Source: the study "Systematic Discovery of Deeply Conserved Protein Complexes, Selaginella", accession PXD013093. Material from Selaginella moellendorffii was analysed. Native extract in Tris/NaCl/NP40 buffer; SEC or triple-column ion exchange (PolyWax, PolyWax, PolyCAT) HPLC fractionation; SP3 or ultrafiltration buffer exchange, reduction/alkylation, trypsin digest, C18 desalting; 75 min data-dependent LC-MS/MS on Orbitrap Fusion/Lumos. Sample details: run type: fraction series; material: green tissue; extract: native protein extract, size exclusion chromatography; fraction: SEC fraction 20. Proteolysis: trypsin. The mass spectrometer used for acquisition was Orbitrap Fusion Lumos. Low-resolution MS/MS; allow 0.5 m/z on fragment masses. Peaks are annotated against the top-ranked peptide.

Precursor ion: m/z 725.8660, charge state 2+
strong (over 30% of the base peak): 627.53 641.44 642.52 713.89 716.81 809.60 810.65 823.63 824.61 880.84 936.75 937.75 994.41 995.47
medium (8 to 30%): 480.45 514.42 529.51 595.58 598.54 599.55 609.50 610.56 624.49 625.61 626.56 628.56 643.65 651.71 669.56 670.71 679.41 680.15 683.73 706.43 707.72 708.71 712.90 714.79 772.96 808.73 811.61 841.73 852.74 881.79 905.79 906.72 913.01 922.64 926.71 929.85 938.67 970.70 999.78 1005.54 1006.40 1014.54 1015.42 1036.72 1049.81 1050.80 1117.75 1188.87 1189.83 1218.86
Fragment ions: y6 at 641.44, y8 +PA at 809.60, y9 +L at 922.64, y10 +N at 1036.72, b5 at 529.51, b6 +L at 642.52, b6-18 at 624.49, b6-17 at 625.61, precursor-18^2+ at 716.81, b6 isotope at 643.65
Leading candidate: TTVINLPAPSYSMG, probability 0.90
Modified residues: none
Elemental formula: C64H103N15O21S
Theoretical neutral mass: 1449.7174 Da
Bond coverage: 4 of 13
Source protein: NADP-dependent glyceraldehyde-3-phosphate dehydrogenase (SELMODRAFT_270375, D8QWI7)
Location: 484-497
Protein's organism: Selaginella moellendorffii
Residues whose order the peaks leave open: T1-I4, P7-A8, P9-G14